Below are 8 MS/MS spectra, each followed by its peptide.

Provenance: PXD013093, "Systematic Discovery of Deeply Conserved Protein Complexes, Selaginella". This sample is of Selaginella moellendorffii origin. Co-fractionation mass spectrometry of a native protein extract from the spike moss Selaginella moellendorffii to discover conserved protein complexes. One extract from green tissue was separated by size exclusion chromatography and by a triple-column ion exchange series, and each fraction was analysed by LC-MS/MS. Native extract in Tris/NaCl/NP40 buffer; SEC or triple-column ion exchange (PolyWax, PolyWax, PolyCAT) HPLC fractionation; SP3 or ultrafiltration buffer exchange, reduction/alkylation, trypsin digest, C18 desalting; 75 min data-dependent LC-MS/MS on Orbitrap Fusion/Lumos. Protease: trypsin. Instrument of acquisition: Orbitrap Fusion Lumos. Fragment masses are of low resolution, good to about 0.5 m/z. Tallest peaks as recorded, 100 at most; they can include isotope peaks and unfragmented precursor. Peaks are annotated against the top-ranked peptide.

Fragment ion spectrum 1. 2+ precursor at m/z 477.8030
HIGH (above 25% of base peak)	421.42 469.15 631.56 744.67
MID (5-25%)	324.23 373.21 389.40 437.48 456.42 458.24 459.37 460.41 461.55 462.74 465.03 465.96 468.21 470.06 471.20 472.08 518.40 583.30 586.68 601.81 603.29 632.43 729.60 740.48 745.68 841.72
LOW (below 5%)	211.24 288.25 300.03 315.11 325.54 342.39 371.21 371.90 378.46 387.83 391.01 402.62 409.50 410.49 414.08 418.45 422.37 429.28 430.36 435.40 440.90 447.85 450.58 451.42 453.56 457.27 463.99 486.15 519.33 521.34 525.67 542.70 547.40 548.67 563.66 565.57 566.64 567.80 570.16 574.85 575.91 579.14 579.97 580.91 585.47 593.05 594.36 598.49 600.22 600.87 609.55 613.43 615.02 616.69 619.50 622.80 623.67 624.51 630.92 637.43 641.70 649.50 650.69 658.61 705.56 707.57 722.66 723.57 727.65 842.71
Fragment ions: [(211.24, "b2"), (389.40, "y3"), (421.42, "y7^2"), (437.48, "b4"), (469.15, "precursor-H2O^2"), (518.40, "y4"), (519.33, "y4+i"), (631.56, "y5"), (632.43, "y5+i"), (649.50, "b6-H2O"), (744.67, "y6"), (745.68, "y6+i"), (841.72, "y7"), (842.71, "y7+i")]
Candidate sequences: {"LPILETLR": "confident, 99%"}

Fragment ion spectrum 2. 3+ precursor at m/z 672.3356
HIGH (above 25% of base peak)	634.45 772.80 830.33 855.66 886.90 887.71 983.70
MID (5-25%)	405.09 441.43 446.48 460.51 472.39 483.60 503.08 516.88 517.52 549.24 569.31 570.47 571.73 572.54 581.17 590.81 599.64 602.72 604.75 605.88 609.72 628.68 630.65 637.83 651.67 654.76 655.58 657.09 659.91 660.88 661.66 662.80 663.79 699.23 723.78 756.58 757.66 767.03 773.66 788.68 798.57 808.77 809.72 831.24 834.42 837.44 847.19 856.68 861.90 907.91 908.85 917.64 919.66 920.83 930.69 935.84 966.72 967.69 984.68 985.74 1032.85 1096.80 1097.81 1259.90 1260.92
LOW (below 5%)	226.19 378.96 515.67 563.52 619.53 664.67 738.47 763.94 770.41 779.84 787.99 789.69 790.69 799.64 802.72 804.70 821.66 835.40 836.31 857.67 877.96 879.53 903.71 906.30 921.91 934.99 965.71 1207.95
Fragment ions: [(441.43, "y3"), (460.51, "b7^2"), (472.39, "b4"), (516.88, "b8^2"), (581.17, "b9^2"), (619.53, "b5"), (630.65, "y10^2"), (634.45, "y15^3"), (699.23, "y11^2"), (756.58, "b6"), (757.66, "b6+i"), (772.80, "y12^2"), (798.57, "y6"), (830.33, "y13^2"), (855.66, "y7"), (856.68, "y7+i"), (886.90, "y14^2"), (919.66, "b7"), (920.83, "b7+i"), (983.70, "y8"), (984.68, "y8+i"), (1032.85, "b8"), (1096.80, "y9"), (1097.81, "y9+i"), (1259.90, "y10"), (1260.92, "y10+i")]
Candidate sequences: {"DKLDFHYIQGEVEFFK": "confident, 99%"}

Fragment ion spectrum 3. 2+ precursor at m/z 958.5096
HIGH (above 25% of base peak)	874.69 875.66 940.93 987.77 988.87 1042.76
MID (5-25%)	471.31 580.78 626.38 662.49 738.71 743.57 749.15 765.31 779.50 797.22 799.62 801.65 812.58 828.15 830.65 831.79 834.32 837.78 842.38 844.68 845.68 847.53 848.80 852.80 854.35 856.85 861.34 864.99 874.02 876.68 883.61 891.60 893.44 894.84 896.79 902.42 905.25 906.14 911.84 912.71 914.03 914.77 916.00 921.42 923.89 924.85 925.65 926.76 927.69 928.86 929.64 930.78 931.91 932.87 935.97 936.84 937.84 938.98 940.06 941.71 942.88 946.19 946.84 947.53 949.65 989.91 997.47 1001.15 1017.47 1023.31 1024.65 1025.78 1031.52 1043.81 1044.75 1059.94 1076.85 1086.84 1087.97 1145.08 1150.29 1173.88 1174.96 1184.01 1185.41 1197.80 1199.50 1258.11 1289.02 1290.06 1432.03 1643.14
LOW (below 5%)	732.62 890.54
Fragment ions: [(662.49, "y6"), (743.57, "b8"), (812.58, "b9-H2O"), (830.65, "b9"), (874.69, "y8"), (875.66, "y8+i"), (929.64, "b10"), (949.65, "precursor-H2O^2"), (987.77, "y9"), (988.87, "y9+i"), (1024.65, "b11-H2O"), (1025.78, "b11-H2O+i"), (1042.76, "b11"), (1043.81, "b11+i"), (1086.84, "y10"), (1173.88, "y11"), (1289.02, "y12"), (1290.06, "y12+i"), (1643.14, "b17")]
Candidate sequences: {"VAAGESLDSVLPDAFAVVR": "probable, 90%"}

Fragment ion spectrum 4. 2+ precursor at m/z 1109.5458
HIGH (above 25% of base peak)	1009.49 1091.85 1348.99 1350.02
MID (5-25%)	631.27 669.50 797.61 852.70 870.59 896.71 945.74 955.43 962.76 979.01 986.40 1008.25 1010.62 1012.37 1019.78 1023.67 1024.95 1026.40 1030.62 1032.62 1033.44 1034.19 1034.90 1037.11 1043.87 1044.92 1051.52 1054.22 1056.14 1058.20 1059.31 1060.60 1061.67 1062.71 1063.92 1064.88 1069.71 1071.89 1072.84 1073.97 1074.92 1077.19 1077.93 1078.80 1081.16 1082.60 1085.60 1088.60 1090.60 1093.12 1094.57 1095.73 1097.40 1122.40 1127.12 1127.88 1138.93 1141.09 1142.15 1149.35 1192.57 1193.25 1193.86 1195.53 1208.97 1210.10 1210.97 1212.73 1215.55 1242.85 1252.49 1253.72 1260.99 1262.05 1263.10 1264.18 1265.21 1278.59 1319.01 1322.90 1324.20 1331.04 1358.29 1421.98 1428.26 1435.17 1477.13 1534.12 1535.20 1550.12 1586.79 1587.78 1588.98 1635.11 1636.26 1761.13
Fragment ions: [(669.50, "y5"), (797.61, "y6"), (852.70, "b8-H2O"), (870.59, "b8"), (896.71, "y7"), (962.76, "y17^2"), (1138.93, "y9"), (1322.90, "b12"), (1348.99, "y11"), (1350.02, "y11+i"), (1421.98, "b13"), (1477.13, "y12"), (1534.12, "y13"), (1535.20, "y13+i"), (1550.12, "b14"), (1635.11, "y14"), (1636.26, "y14+i")]
Candidate sequences: {"MYAAFTGQPLEIVQTYTER": "confident, 99%"}

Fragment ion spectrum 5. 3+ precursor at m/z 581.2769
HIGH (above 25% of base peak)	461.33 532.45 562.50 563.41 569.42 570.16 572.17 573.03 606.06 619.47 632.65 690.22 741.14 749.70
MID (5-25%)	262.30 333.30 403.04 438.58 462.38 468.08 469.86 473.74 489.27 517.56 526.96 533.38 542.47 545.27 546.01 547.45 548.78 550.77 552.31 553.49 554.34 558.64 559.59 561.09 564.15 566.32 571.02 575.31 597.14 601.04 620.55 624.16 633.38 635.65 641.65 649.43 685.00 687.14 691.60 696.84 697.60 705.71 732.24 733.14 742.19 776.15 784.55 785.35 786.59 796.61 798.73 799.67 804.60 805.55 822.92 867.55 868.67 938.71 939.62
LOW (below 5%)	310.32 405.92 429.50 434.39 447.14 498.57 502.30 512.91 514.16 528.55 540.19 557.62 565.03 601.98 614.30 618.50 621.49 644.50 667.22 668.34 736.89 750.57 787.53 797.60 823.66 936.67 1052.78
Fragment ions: [(262.30, "y2"), (333.30, "y3"), (403.04, "y8^2"), (438.58, "y9^2"), (461.33, "y4"), (462.38, "y4+i"), (469.86, "b8^2"), (502.30, "b4"), (526.96, "b9^2"), (532.45, "y5"), (533.38, "y5+i"), (547.45, "y11^2"), (562.50, "b10^2"), (597.14, "b11-H2O^2"), (606.06, "b11^2"), (619.47, "y6"), (620.55, "y6+i"), (641.65, "b12^2"), (649.43, "b5"), (690.22, "y7"), (705.71, "b13^2"), (741.14, "b14^2"), (749.70, "y14^2"), (784.55, "b15^2"), (796.61, "b6"), (797.60, "b6+i"), (804.60, "y8"), (805.55, "y8+i"), (867.55, "b7"), (868.67, "b7+i"), (938.71, "b8"), (939.62, "b8+i")]
Candidate sequences: {"KDEEFFAANASAQASR": "confident, 99%"}

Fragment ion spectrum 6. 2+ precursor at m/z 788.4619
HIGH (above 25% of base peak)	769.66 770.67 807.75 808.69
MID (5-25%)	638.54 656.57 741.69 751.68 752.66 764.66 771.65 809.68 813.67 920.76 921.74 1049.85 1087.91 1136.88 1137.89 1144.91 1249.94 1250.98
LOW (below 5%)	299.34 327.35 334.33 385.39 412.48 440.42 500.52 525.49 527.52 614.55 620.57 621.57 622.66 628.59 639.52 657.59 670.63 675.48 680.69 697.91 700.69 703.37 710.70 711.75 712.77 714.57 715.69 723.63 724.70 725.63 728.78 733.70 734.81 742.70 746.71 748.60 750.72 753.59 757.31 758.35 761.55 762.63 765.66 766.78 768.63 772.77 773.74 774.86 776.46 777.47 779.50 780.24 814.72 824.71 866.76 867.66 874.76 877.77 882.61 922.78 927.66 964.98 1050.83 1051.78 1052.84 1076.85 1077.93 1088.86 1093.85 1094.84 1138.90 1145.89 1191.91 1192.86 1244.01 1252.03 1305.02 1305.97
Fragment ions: [(385.39, "y3"), (412.48, "a5"), (440.42, "b5"), (638.54, "b7-H2O"), (639.52, "b7-H2O+i"), (656.57, "b7"), (710.70, "y6"), (711.75, "y6+i"), (741.69, "a8"), (751.68, "b8-H2O"), (752.66, "b8-H2O+i"), (769.66, "b8"), (770.67, "b8+i"), (807.75, "y7"), (808.69, "y7+i"), (866.76, "b9"), (867.66, "b9+i"), (920.76, "y8"), (921.74, "y8+i"), (1049.85, "y9"), (1050.83, "y9+i"), (1136.88, "y10"), (1137.89, "y10+i"), (1191.91, "b12"), (1192.86, "b12+i"), (1249.94, "y11"), (1250.98, "y11+i"), (1305.02, "b13")]
Candidate sequences: {"GLGVLSELPPLDLPR": "confident, 99%"}

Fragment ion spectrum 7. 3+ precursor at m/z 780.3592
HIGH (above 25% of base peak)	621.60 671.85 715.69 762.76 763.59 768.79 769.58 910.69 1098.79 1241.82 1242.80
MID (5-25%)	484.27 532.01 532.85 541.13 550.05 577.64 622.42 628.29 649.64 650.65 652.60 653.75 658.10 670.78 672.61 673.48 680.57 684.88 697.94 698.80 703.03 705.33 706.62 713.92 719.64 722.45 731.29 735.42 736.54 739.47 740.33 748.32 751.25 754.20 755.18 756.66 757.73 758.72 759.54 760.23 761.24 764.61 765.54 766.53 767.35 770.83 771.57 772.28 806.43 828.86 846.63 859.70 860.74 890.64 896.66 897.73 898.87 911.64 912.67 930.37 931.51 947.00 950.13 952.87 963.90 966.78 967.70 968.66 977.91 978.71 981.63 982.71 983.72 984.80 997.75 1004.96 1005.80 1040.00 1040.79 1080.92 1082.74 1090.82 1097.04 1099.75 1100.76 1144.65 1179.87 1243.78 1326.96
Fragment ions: [(541.13, "b10-H2O^2"), (550.05, "b10^2"), (621.60, "y10^2"), (649.64, "y5"), (706.62, "b13-H2O^2"), (715.69, "b13^2"), (722.45, "y12^2"), (763.59, "y6"), (764.61, "y6+i"), (765.54, "b7-H2O"), (766.53, "b7-NH3"), (767.35, "b7-NH3+i"), (896.66, "b8"), (897.73, "b8+i"), (910.69, "y7 or b16^2"), (981.63, "y8"), (982.71, "y8+i"), (997.75, "b9"), (1098.79, "b10"), (1099.75, "b10+i"), (1144.65, "y9"), (1241.82, "y10"), (1242.80, "y10+i")]
Candidate sequences: {"QAHEM[Oxidation]GLITTPYAFNEEESR": "probable, 90%"}

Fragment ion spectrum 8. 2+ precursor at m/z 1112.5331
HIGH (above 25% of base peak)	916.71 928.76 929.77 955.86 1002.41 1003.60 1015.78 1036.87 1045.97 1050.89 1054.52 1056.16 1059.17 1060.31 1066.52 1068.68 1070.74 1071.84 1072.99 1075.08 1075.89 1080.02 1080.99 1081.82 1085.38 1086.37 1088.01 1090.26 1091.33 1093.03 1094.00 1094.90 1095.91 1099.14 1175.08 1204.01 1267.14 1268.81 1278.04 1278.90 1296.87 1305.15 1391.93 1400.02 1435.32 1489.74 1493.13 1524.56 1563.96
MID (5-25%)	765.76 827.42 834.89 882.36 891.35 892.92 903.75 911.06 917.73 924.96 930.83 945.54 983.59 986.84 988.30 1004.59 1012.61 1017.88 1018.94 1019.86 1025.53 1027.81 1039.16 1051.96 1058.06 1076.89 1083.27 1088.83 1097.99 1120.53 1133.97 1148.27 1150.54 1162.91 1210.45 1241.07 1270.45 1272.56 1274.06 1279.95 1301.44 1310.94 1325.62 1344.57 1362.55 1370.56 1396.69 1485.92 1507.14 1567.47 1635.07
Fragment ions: [(928.76, "y9"), (929.77, "b9-H2O"), (1015.78, "y10"), (1162.91, "y11"), (1278.04, "y12"), (1296.87, "b12"), (1391.93, "y13"), (1493.13, "y14"), (1563.96, "y15"), (1635.07, "y16")]
Candidate sequences: {"LTDLM[Oxidation]AATNDFSPENVIGSGR": "probable, 90%"}